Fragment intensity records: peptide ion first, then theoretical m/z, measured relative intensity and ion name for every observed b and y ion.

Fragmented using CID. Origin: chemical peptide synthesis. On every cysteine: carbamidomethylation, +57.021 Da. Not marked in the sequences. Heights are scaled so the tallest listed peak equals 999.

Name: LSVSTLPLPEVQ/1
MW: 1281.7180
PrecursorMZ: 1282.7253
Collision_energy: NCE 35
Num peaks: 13
472.240 270 y4+
585.324 10 y5+
601.356 30 b6+
682.377 999 y6+
698.408 20 b7+
795.461 110 y7+
811.492 120 b8+
896.509 50 y8+
908.545 30 b9+
983.541 80 y9+
1037.588 60 b10+
1082.609 60 y10+
1136.656 340 b11+

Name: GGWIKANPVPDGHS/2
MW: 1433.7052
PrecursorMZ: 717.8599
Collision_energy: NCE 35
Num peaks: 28
243.109 10 y2+
300.130 110 y3+
301.130 180 b3+
412.724 10 b8++
414.214 100 b4+
415.157 60 y4+
510.785 80 b10++
511.257 80 y10++
512.210 999 y5+
542.309 50 b5+
567.799 110 y11++
568.298 60 b11++
611.278 50 y6+
613.346 609 b6+
660.838 100 y12++
665.339 549 b13++
689.349 70 y13++
708.331 360 y7+
727.389 150 b7+
822.374 170 y8+
824.441 40 b8+
893.411 290 y9+
923.510 839 b9+
1020.562 30 b10+
1021.506 220 y10+
1134.590 40 y11+
1135.589 180 b11+
1192.611 50 b12+

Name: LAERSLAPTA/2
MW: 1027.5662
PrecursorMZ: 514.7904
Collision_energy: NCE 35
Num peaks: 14
185.128 10 b2+
191.103 20 y2+
288.155 450 y3+
358.208 20 y7++
359.193 220 y4+
419.743 80 b8++
458.248 60 y9++
470.272 290 b4+
472.277 10 y5+
557.304 20 b5+
670.388 270 b6+
715.410 10 y7+
741.425 999 b7+
844.452 40 y8+

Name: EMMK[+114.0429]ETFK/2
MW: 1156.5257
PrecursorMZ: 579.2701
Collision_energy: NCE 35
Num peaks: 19
261.090 190 b2+
294.181 220 y2+
317.638 20 b4++
382.159 10 b5++
383.708 450 y5++
392.131 60 b3+
395.229 430 y3+
432.683 70 b6++
449.229 709 y6++
506.217 110 b7++
514.749 400 y7++
524.271 999 y4+
634.269 100 b4+
763.311 40 b5+
766.409 629 y5+
864.359 50 b6+
897.450 480 y6+
1011.427 140 b7+
1028.490 30 y7+

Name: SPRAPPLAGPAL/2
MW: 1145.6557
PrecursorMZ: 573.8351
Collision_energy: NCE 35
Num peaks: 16
300.192 200 y3+
341.193 40 b3+
357.213 240 y4+
412.230 90 b4+
424.243 40 b9++
428.250 190 y5+
472.769 240 b10++
508.288 999 b11++
530.319 20 y11++
638.387 30 y7+
719.420 370 b7+
735.440 100 y8+
790.457 480 b8+
806.477 40 y9+
847.478 330 b9+
1015.568 10 b11+

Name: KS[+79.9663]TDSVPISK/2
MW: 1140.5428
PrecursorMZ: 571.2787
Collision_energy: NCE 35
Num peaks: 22
234.145 120 y2+
272.179 30 y5++
296.101 70 b2+
300.107 10 b5++
347.229 20 y3+
397.148 20 b3+
398.168 20 b7++
423.732 20 y8++
444.282 999 y4+
454.710 50 b8++
498.226 50 b9++
507.231 20 y9++
512.175 150 b4+
543.350 270 y5+
599.207 40 b5+
630.382 290 y6+
698.276 170 b6+
745.409 90 y7+
846.457 180 y8+
908.412 60 b8+
995.445 70 b9+
1013.455 100 y9+